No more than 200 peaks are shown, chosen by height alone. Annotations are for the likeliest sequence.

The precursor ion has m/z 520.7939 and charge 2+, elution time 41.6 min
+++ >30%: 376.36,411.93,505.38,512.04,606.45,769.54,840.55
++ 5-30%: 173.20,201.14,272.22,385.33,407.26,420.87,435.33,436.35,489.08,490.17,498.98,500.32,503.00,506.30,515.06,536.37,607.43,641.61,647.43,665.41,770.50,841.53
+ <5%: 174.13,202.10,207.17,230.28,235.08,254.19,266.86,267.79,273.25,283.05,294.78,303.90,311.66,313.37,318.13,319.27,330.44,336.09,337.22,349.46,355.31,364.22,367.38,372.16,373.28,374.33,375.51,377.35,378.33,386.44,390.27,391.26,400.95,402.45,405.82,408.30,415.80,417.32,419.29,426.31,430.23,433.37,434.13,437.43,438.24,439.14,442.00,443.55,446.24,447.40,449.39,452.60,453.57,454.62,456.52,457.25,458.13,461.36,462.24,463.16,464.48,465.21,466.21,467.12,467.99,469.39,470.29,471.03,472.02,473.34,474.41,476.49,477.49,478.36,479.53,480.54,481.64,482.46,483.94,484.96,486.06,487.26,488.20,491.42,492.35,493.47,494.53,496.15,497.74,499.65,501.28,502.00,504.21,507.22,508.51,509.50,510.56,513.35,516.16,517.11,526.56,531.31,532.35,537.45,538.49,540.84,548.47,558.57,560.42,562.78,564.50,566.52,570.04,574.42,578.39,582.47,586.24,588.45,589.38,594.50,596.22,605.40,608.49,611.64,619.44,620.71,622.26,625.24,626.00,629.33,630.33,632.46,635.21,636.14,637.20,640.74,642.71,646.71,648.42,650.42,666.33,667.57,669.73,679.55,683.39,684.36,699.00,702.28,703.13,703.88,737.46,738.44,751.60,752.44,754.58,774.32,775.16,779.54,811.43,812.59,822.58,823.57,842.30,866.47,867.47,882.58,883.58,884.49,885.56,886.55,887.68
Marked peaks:
| m/z | ion |
|---|---|
| 376.36 | y1 |
| 505.38 | y2 |
| 606.45 | y3 |
| 769.54 | y4 |
| 385.33 | y4^2 |
| 840.55 | y5 |
| 420.87 | y5^2 |
| 201.14 | b2 |
| 272.22 | b3 |
| 435.33 | b4 |
| 536.37 | b5 |
| 665.41 | b6 |
| 411.93 | y5-H2O^2 |
| 417.32 | b4-H2O |
| 647.43 | b6-H2O |
| 173.20 | a2 |
| 407.26 | a4 |
| 512.04 | prec-H2O^2 |
| 377.35 | y1 iso1 |
| 436.35 | b4 iso1 |
| 506.30 | y2 iso1 |
| 537.45 | b5 iso1 |
| 607.43 | y3 iso1 |
| 648.42 | b6-H2O iso1 |
| 666.33 | b6 iso1 |
| 770.50 | y4 iso1 |
| 841.53 | y5 iso1 |
What it could be:
  TVAYTEK[TMT6plex]: very strong
Modified residues: a TMT 6/10/11-plex tag on K7; Elemental formula: C44[13C]4H78N9[15N]O15; Calculated mass: 1039.5753 Da; Share of listed intensity explained: 69%; Bond coverage: 5 of 6; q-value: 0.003; From protein: Protein disulfide-isomerase A3 (Pdia3, P27773); Taxon: Mus musculus; Precursor neutral mass: 1039.573 Da

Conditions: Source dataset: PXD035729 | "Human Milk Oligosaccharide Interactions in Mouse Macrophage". Species sampled: Mus musculus. The sample: strain: RAW 264.7; material: macrophage cells; extract: streptavidin enrichment of probe-crosslinked proteins. Proteins were digested with trypsin. Fragment ions were generated by CID. Expect fragment mass errors of up to 0.5 m/z.